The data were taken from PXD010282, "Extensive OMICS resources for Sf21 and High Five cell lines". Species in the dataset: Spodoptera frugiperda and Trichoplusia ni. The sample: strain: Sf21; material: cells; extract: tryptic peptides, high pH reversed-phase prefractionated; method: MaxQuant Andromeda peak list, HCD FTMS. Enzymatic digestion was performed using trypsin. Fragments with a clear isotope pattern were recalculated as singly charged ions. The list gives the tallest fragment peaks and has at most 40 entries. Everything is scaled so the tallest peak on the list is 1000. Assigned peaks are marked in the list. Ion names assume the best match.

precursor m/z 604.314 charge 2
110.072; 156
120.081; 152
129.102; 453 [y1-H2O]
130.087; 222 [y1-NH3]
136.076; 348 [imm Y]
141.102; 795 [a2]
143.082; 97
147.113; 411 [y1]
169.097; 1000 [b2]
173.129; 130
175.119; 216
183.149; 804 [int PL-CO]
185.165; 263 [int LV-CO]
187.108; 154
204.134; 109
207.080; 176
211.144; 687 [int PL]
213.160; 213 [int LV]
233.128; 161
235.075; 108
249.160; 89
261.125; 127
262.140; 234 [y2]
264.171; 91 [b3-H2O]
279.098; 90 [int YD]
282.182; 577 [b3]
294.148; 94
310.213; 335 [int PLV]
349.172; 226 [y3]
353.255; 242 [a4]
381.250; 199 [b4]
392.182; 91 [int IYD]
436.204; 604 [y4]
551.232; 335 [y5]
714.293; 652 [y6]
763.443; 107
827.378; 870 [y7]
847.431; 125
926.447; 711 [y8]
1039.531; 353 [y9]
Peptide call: APLVIYDSSDK (prob. 0.99)
Calculated mass: 1206.6132 Da
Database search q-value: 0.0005